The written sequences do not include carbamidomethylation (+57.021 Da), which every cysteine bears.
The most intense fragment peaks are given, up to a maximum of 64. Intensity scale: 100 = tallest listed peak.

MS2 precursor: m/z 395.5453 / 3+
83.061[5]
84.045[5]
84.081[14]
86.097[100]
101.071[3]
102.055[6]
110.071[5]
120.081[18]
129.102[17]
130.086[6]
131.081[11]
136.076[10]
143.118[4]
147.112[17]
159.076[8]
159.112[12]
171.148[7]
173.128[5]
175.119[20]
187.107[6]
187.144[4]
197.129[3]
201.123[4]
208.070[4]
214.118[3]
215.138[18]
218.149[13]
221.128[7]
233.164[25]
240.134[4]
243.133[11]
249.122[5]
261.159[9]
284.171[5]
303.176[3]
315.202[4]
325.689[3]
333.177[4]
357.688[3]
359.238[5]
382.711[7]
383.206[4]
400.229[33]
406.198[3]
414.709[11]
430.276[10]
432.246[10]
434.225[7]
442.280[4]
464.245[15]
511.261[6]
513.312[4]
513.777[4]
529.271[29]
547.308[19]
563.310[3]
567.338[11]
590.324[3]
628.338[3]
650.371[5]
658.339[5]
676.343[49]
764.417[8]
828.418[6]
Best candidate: ASVVNM(+15.99)HALAR
Reliability: high
Runners-up: none found
Modifications: oxidation on M6; Elemental formula: C49H85N17O15S; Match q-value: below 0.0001; Stretches of unproven order: A1-S2, L9-A10
Annotation: 175.119: y1, 359.238: y3, 430.276: y4, 567.338: y5, 284.171: y5 2+, 357.688: y6 2+, 828.418: y7, 414.709: y7 2+, 464.245: y8 2+, 513.777: y9 2+, 159.076: b2, 650.371: y6-CH4SO, 325.689: y6-CH4SO 2+, 764.417: y7-CH4SO, 382.711: y7-CH4SO 2+, 406.198: y7-NH3 2+, 432.246: y8-CH4SO 2+, 240.134: b3-H2O, 131.081: a2, 86.097: imm L/I, 110.071: imm H

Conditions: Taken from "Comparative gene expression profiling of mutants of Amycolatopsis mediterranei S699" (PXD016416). The sample analysed here came from Amycolatopsis mediterranei S699. Recorded for this sample: material: cells. Proteolytic enzyme: trypsin. The instrument was Q Exactive.